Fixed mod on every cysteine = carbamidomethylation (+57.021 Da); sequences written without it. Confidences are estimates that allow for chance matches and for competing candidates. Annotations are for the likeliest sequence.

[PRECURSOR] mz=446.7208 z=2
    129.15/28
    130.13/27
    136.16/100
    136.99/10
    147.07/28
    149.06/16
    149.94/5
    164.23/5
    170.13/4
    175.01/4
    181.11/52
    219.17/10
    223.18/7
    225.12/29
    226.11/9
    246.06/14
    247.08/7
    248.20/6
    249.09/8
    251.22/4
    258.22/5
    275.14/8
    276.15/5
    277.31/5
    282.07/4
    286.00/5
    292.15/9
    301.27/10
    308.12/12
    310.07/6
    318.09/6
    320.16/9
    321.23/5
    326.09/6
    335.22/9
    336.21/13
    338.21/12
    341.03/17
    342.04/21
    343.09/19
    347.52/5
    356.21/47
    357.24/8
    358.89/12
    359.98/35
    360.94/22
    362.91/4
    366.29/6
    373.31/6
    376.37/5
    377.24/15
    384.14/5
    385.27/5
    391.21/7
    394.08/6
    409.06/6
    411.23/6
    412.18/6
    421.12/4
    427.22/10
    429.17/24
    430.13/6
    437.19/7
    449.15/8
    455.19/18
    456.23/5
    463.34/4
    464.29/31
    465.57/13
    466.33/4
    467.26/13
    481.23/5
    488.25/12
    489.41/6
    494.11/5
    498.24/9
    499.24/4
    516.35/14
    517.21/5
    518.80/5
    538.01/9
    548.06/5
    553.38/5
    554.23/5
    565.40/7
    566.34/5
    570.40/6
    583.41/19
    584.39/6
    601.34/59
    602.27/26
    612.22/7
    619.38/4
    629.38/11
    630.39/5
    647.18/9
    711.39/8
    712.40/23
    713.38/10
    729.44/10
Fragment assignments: y1 (147.07), y2 (246.06), y3 (377.24), y4 (464.29), y5 (601.34), y5^2 (301.27), y6 (729.44), b2 (292.15), b3 (429.17), b4 (516.35), b5 (647.18), y1-H2O (129.15), y6-H2O (711.39), y6-NH3 (712.40), y6-H2O^2 (356.21), b2-NH3 (275.14), b3-H2O (411.23), b3-NH3 (412.18), b4-H2O (498.24), a4 (488.25), b3+i (430.13), b4+i (517.21), y5+i (602.27), y6-NH3+i (713.38)
Proposed peptide: YQHSMVK [near certain, 99%]
Calculated monoisotopic mass: 891.4273 Da
Error: -0.3 ppm
Bond coverage: 6 of 6
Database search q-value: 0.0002
Neutral mass: 891.427 Da
Order not shown by the fragments: none

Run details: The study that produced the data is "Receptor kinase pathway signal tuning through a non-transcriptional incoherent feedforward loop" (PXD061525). The biological material was derived from Arabidopsis thaliana. Sample details: treatment: CLE45 peptide; material: roots; dose: 20 nM; time: 3 h treatment; extract: anti-GFP immunoprecipitate, gel lane 15-250 kDa. Cleavage enzyme: trypsin. Which instrument? Orbitrap Fusion. Low-resolution MS/MS; allow 0.5 m/z on fragment masses.